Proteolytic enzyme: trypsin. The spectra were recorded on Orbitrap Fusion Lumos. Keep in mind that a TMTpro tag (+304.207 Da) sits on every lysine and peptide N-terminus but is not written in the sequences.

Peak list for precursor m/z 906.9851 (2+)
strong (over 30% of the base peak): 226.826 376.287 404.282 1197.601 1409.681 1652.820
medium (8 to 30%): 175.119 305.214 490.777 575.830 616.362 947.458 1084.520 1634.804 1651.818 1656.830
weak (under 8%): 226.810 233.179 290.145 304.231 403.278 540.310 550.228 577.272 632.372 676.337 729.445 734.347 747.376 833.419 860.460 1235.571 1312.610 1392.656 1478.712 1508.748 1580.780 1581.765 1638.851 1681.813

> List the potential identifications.
VPDIHNVALMEDR
Probability correct: 99%
Alternative assignments: none in contention

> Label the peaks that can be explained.
1409.681 is y12 | 404.282 is b1 | 1197.601 is y10 | 376.287 is a1 | 305.214 is tag ion | 616.362 is b3 | 175.119 is y1 | 1084.520 is y9 | 947.458 is y8 | 490.777 is b6++ | 575.830 is b8++ | 540.310 is b7++ | 290.145 is y2 | 734.347 is y6 | 729.445 is b4 | 1392.656 is y12-NH3 | 833.419 is y7 | 676.337 is int. PDIHNV | 550.228 is y4 | 577.272 is int. PDIHN | 632.372 is b9++ | 1638.851 is b12

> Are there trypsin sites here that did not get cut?
Missed sites: 0.